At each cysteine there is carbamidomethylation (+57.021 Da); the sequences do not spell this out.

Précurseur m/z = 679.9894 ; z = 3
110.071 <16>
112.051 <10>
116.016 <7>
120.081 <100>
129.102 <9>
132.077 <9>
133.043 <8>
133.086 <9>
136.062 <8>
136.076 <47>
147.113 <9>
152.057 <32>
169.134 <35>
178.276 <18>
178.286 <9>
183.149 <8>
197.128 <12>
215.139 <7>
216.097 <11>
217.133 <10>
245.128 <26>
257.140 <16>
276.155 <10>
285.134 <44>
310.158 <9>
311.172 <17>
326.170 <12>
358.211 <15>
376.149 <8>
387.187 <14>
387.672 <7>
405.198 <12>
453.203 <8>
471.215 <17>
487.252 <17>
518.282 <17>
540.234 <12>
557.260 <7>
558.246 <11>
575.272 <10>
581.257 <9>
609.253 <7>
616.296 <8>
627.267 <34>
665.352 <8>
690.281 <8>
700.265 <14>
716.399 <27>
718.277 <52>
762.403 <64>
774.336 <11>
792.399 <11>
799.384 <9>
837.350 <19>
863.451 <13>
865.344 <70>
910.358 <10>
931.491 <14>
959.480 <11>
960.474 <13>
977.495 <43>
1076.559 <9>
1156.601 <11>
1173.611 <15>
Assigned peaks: 110.071 = imm. H; 120.081 = imm. F; 129.102 = y1-H2O; 133.043 = imm. C(cam); 147.113 = y1; 169.134 = internal-PV-CO; 197.128 = internal-PV; 216.097 = internal-NT; 217.133 = internal-FP-CO; 245.128 = internal-FP; 257.140 = a2; 276.155 = y2; 285.134 = b2; 311.172 = internal-PVN; 358.211 = internal-PFL; 387.187 = y3-H2O; 405.198 = y3; 453.203 = b3-H2O; 471.215 = b3; 487.252 = internal-PFLE; 518.282 = y4; 540.234 = b4-H2O; 558.246 = b4; 616.296 = internal-PFLEE; 665.352 = y5; 690.281 = a5; 700.265 = b5-H2O; 718.277 = b5; 762.403 = y6; 837.350 = a6; 863.451 = y7; 865.344 = b6; 959.480 = y8-H2O; 960.474 = y8-NH3; 977.495 = y8; 1076.559 = y9; 1173.611 = y10
Shortlist:
1) HFWSCFPVNTPFLEEK, probability 99%
Intensity explained: 69%
Species: Mus musculus

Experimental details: Taxon: Mus musculus. Protease for the digest: trypsin. Measured on LTQ Orbitrap (HCD).